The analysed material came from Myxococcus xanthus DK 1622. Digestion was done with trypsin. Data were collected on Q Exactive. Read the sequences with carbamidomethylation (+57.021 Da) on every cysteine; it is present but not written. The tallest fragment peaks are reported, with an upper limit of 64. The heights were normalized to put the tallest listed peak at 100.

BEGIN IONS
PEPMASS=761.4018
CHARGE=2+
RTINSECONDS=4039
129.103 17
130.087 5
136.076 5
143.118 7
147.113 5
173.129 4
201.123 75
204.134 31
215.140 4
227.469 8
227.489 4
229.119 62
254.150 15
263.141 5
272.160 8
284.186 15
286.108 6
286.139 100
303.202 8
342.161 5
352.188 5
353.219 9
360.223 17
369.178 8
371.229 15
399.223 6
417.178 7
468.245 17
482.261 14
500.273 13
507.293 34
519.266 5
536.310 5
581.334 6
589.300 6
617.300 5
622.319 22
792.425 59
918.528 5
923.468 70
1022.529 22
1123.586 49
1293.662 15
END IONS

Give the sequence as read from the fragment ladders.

The precursor appears at m/z 761.4018 with charge 2+; its neutral mass is 1520.789 Da.

Here is the y series, read from the C-terminus and starting from water plus a proton (19.018):
y1 147.113: +128.095 = K
y2 204.134: +57.021 = G
y3 303.202: +99.068 = V
y4 360.223: +57.021 = G
y5 507.293: +147.070 = F
y6 622.319: +115.026 = D
y8 792.425: +170.106 = possibly A + V, or G + L/I (order not shown)
y9 923.468: +131.043 = M
y10 1022.529: +99.061 = V
y11 1123.586: +101.057 = T
Remainder from the last y ion to MH+: 398.21 = a gap of unknown composition

b ions: N-terminus first, starting mass one proton (1.007):
b2 229.119: +228.112 = possibly D + L/I, or E + V, or M + P (order not shown)
b3 286.139: +57.020 = G
b4 399.223: +113.084 = L/I
b5 500.273: +101.050 = T

These singly charged ions give only part of the sequence: [228.112 Da]GLTVM[170.106 Da]DFGVGK. Mass does not tell L from I, so L stands for either.

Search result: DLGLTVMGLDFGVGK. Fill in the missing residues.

- DL: calculated 228.111, observed 228.112
- GL: calculated 170.106, observed 170.106
Calculated mass 1520.791 Da; observed 1520.789 Da.

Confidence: 99%
Interpreted peaks: {"y1-H2O": 129.103, "y1-NH3": 130.087, "y1": 147.113, "a2": 201.123, "y2": 204.134, "int LT": 215.140, "b2": 229.119, "int GLT-H2O": 254.150, "int GLT": 272.160, "b3": 286.139, "y3": 303.202, "y4": 360.223, "a4": 371.229, "b4": 399.223, "int MGLD": 417.178, "b5-H2O": 482.261, "b5": 500.273, "y5": 507.293, "b6-H2O": 581.334, "y6": 622.319, "y8": 792.425, "y9": 923.468, "y10": 1022.529, "y11": 1123.586}